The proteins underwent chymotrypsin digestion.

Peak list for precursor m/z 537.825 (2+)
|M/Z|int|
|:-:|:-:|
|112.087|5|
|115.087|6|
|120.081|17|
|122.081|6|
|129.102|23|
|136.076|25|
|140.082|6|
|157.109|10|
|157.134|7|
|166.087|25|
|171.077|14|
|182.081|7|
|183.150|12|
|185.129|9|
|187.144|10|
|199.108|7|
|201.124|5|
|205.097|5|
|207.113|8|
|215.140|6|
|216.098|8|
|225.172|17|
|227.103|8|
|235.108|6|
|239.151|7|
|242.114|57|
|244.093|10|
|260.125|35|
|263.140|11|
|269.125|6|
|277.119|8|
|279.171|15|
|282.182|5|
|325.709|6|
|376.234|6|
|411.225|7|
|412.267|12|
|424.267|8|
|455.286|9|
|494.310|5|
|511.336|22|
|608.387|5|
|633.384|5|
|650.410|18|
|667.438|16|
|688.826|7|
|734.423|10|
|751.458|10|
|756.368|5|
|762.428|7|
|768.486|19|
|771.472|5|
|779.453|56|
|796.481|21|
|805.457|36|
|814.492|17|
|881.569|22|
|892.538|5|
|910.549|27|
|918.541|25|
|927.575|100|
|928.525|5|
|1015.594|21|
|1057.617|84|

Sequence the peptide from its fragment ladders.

Precursor neutral mass is 1073.635 Da (m/z 537.825, charge state 2+).

y series, C-terminal end first, starting from the mass of water plus a proton (19.018):
y1 166.087: +147.069 = F
y2 279.171: +113.084 = L/I
y? 734.423: +455.252 = a gap that this step does not resolve
y? 805.457: +71.034 = A
y? 918.541: +113.084 = L/I
MH+ exceeds the last y ion by 156.10, corresponding to R

b series, read from the N-terminus, beginning at a proton (1.007):
b? 412.267: +411.260 = a gap that this step does not resolve
b? 511.336: +99.069 = V
b? 667.438: +156.102 = R
b? 796.481: +129.043 = E
Final b -> MH+ less water: 260.15 = a mass that would fit F + L/I

From b 412.267, y 734.423 and the neutral mass: 71.04 = A

Answer: the peptide is RIAAVRELF, with calculated mass 1073.635 Da. Caveat: nothing in these steps tells L from I.

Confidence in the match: 99%
What each peak is: [(166.087, "y1"), (279.171, "y2"), (734.423, "y6"), (805.457, "y7"), (918.541, "y8"), (412.267, "b4"), (511.336, "b5"), (667.438, "b6"), (796.481, "b7"), (455.286, "b8²⁺"), (494.310, "b5-NH3"), (650.410, "b6-NH3"), (325.709, "b6-NH3²⁺"), (779.453, "b7-NH3"), (892.538, "b8-NH3"), (768.486, "a7"), (112.087, "immonium R-NH3"), (120.081, "immonium F")]